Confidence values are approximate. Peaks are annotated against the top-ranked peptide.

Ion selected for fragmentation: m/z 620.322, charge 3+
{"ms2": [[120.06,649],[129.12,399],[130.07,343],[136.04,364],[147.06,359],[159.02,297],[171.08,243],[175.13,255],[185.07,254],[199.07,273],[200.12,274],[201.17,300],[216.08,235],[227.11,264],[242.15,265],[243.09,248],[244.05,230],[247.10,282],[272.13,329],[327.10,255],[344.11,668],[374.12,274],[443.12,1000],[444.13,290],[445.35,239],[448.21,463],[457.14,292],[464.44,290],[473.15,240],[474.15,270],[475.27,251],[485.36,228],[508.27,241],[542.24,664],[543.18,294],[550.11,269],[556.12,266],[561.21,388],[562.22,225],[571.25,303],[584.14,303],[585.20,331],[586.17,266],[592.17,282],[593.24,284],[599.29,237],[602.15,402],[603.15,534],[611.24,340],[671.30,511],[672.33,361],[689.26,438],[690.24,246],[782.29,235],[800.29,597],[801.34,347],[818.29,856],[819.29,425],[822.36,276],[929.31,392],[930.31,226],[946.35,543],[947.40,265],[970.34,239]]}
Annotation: 147.06: y1+; 216.08: b2+; 344.11: b3+; 443.12: b4+; 444.13: b4+ isotope; 448.21: y4+; 457.14: b8++; 474.15: y8++; 542.24: b5+; 561.21: y5+; 671.30: b6+; 689.26: y6+; 690.24: y6+ isotope; 782.29: b7-H2O+; 800.29: b7+; 801.34: b7+ isotope; 818.29: y7+; 819.29: y7+ isotope; 822.36: y14++; 946.35: y8+; 947.40: y8+ isotope
Candidate peptides:
1. (+57.02)-SAQVVEELQEQLDSVK	likely, 65%
Measured neutral mass: 1857.944 Da

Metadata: Taxon: Exaiptasia diaphana. Digestion enzyme: trypsin. Instrument and fragmentation method: Orbitrap Fusion Lumos, HCD. MS2 resolution: low (0.5 m/z tolerance).